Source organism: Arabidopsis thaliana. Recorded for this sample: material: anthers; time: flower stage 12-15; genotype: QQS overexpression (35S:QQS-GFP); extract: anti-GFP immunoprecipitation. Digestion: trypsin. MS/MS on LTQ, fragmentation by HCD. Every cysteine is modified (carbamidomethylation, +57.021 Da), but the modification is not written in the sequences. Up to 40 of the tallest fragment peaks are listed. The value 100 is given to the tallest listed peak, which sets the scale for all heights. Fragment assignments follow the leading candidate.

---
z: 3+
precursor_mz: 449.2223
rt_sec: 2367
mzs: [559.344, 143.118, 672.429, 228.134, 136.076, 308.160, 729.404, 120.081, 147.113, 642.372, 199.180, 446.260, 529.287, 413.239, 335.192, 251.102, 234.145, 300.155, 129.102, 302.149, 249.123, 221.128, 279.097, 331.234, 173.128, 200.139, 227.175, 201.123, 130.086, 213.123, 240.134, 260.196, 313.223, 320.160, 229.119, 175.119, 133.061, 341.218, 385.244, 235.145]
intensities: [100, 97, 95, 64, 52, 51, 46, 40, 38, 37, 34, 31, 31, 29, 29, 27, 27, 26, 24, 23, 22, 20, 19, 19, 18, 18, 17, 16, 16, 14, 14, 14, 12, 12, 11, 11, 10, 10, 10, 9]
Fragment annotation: 147.113 y1 +K; 234.145 y2 +S; 335.192 y3 +T; 279.097 b2 +DY; 129.102 y1-H2O; 130.086 y1-NH3; 251.102 a2; 136.076 imm(Y)
Call: DYVEDYLITSK
Assignment confidence: 90%
Other possibilities: nothing close
Modified residues: none
Molecular formula: C61H92N12O22
Error: +0.1 ppm